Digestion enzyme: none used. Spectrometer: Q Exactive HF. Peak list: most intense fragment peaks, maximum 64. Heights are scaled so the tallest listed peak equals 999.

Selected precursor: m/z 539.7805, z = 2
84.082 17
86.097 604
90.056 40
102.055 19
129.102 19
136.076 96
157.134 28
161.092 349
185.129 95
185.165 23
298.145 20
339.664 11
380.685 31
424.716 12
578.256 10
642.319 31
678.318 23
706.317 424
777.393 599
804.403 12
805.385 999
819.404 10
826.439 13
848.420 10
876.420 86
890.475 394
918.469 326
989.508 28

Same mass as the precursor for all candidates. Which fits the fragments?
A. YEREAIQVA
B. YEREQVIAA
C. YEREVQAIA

B
The b and y ions that match come to 3 for A, 7 for B and 5 for C.

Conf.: 0.99
Annotated peaks:
mz,ion
86.097,immonium L/I
90.056,y1
102.055,immonium E
136.076,immonium Y
157.134,internal IA-28
161.092,y2
185.129,internal IA
578.256,b4
678.318,a5
706.317,b5
777.393,a6
805.385,b6
890.475,a7
918.469,b7
989.508,b8